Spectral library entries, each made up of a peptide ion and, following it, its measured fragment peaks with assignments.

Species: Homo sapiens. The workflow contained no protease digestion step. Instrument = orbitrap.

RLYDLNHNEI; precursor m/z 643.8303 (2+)
102.056,0.05 immonium E
110.072,0.78 immonium H
116.071,0.05
120.081,0.04
129.103,0.20
136.076,0.23 immonium Y
161.093,0.05
165.056,0.04
171.078,0.05
182.082,0.08
187.145,0.04
197.129,0.05
201.124,0.09
214.779,0.06
216.099,0.05 internal NE-28
226.083,0.07 internal NE-18
243.135,0.04 y2-18
244.094,0.16 internal NE
252.110,0.11 internal NH
285.229,0.04
315.136,0.04
434.228,0.12
442.742,0.22
447.735,0.04 b7-18(2+)
448.227,0.13 b7-17(2+)
452.729,0.05
454.236,0.05
456.740,0.48 b7(2+)
465.254,0.06
491.250,0.08
495.221,0.06 y4-17
499.765,0.15
504.755,0.06 b8-18(2+)
505.248,0.27 b8-17(2+)
505.743,0.05
512.250,0.09 y4
513.761,0.79 b8(2+)
514.253,0.15
531.255,0.05 b4-17
548.284,0.48 b4
555.769,0.06
561.255,0.04
587.290,0.07
603.799,0.07
612.316,0.11
626.312,0.11
626.801,0.07
634.823,0.04 prec-18(2+)
635.315,0.30 prec-17(2+)
661.367,0.14 b5
678.401,0.11
699.315,0.05
722.344,0.04 y6-17
747.423,0.09 a6
758.386,0.07 b6-17
775.414,1.00 b6
884.475,0.14 a7
895.434,0.05
905.448,0.10
912.475,0.20 b7
1127.560,0.28 a9
1138.526,0.48 b9-17
1155.558,0.81 b9
1285.651,0.59
Probability: 0.99

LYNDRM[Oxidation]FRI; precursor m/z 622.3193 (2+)
86.097,0.06 immonium L/I
110.072,0.03
120.082,0.02 immonium F
129.104,0.02
136.076,0.07 immonium Y
213.098,0.01
227.115,0.02
227.188,0.02
249.161,0.08 a2
277.156,0.02 b2
281.168,0.03
313.167,0.02
337.709,0.08 y5-64(2+)
369.709,0.05 y5(2+)
377.739,0.04
435.274,0.01 y3
524.774,0.04
525.266,0.04
533.777,0.65 y8-64(2+)
555.281,0.02
565.776,0.28 y8(2+)
572.812,0.03
581.314,0.01
581.807,0.03
590.319,1.00 prec-64(2+)
613.315,0.02 prec-18(2+)
613.801,0.02 prec-17(2+)
838.422,0.05
842.485,0.01
870.482,0.01
886.464,0.05
925.508,0.01
950.459,0.03 y7-17
953.512,0.02
1017.506,0.01
1038.511,0.02
1049.517,0.02
1066.523,0.02
1112.534,0.06 b8
Probability: 0.99